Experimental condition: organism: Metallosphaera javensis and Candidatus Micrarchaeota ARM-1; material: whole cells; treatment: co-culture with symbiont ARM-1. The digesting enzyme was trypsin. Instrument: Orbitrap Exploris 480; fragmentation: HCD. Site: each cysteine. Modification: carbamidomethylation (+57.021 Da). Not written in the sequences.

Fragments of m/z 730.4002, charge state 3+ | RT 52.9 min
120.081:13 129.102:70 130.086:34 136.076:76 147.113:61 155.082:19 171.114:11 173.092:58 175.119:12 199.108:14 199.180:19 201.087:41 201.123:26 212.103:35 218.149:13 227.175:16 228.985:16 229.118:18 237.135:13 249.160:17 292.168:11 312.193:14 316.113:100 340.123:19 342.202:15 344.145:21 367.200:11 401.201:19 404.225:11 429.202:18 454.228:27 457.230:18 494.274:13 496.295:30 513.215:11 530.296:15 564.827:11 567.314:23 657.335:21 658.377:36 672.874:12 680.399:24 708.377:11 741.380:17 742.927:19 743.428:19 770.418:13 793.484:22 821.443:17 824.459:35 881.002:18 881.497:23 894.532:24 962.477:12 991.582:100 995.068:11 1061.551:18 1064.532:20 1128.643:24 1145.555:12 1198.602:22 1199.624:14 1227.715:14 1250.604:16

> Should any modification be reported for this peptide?
None to report.

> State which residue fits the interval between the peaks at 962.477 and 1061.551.
The observed gap, 99.074, agrees with the residue mass of valine (V), 99.068.

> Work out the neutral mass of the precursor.
2188.179 Da. Working: subtract the proton mass 1.00728 from the m/z, then multiply by 3.

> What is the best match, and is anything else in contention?
- AEDLLYKEVHPTIIISGYK (prob. 0.99)

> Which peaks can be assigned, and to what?
  129.102 y1-H2O
  130.086 y1-NH3
  136.076 immonium Y
  147.113 y1
  171.114 internal PT-CO
  173.092 a2
  199.108 internal PT
  199.180 internal LL-CO
  201.087 b2
  201.123 internal IS
  227.175 internal LL
  229.118 internal DL
  237.135 internal VH
  292.168 y2-H2O
  312.193 internal PTI
  316.113 b3
  342.202 internal DLL
  367.200 y3
  401.201 a4
  429.202 b4
  454.228 y4
  494.274 internal KEVH
  496.295 y9++
  564.827 y10++
  567.314 y5
  680.399 y6
  742.927 y13++
  743.428 y13++ 13C
  793.484 y7
  824.459 y14++
  881.002 y15++
  881.497 y15++ 13C
  894.532 y8
  962.477 b8
  991.582 y9
  995.068 y17++
  1061.551 b9
  1128.643 y10
  1198.602 b10
  1227.715 y11

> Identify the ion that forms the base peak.
The peak at m/z 991.582 comes from y9, that is, the last 9 residues (PTIIISGYK), charge 1+.

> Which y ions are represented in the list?
y1, y3, y4, y5, y6, y7, y8, y9, y10, y11, y13, y14, y15 and y17.

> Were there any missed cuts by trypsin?
Yes, 1; the enzyme did not cut after K7.

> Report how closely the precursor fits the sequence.
m/z calculated: 730.3999. Resulting error: +0.4 ppm.